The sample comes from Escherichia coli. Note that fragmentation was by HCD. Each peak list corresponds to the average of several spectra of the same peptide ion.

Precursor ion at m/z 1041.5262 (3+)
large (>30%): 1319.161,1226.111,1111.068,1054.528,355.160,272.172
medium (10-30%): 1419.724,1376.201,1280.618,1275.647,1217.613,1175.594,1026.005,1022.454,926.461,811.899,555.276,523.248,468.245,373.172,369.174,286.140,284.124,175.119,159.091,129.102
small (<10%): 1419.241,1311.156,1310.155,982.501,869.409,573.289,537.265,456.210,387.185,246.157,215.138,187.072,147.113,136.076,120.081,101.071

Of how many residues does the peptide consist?
Peptide length = 29 residues.

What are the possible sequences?
ADVSISVTELGSLLDHTGPHLEAEEYIAR
Probability correct: 99%

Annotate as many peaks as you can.
  136.076 imm(Y)
  175.119 y1
  187.072 b2
  246.157 y2
  286.140 b3
  355.160 b4-H2O
  373.172 b4
  387.185 int ELGS
  468.245 b5-H2O
  555.276 b6-H2O
  573.289 b6
  811.899 y14 2+
  869.409 y15 2+
  982.501 y17 2+
  1026.005 y18 2+
  1054.528 y19 2+
  1111.068 y20 2+
  1175.594 y21 2+
  1217.613 y22-NH3 2+
  1226.111 y22 2+
  1275.647 y23 2+
  1310.155 y24-H2O 2+
  1319.161 y24 2+

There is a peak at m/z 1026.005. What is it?
The peak at m/z 1026.005 belongs to y18 2+, i.e. the last 18 residues (SLLDHTGPHLEAEEYIAR), charge 2+.